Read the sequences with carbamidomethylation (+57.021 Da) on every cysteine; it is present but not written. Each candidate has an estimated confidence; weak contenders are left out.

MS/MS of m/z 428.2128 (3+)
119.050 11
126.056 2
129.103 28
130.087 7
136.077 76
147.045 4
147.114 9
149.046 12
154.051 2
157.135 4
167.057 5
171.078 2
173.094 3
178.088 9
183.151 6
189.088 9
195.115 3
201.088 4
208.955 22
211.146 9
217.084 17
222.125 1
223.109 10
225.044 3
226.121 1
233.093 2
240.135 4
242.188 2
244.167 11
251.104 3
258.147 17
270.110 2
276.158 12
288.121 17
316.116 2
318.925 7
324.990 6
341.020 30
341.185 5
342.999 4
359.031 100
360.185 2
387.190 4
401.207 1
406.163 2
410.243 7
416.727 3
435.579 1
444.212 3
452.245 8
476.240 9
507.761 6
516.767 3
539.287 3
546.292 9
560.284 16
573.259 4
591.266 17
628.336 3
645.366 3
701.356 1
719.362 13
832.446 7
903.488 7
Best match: YSEALKDAQ(+0.98)EK - confident
Mods: deamidation on Q9 | Formula: C55H87N13O22 | Theoretical neutral mass: 1281.6089 Da | Precursor mass error: +6.0 ppm | Backbone bonds with an ion: 9 of 10 | Observed mass: 1281.617 Da
Identified fragments: immonium Y = 136.08; y1-H2O = 129.10; y2-H2O = 258.15; int(SEA) = 288.12; y5 = 591.27; y10++ = 560.28; y6 = 719.36; y2 = 276.16; a2 = 223.11; y4 = 476.24; y1 = 147.11; y8++ = 452.25; y1-NH3 = 130.09; y8 = 903.49; y7 = 832.45; y9-H2O++ = 507.76; y3-H2O = 387.19; y5-H2O = 573.26; y7++ = 416.73; b2 = 251.10; int(KDAQ(+0.98)) = 444.21; y9++ = 516.77; y6++ = 360.19; int(DAQ(+0.98)) = 316.12; int(SEA-H2O) = 270.11; b2-H2O = 233.09; int(SEAL) = 401.21; y6-H2O = 701.36

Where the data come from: Sample origin: Homo sapiens. Proteins were proteolysed with trypsin. Acquired with HCD fragmentation.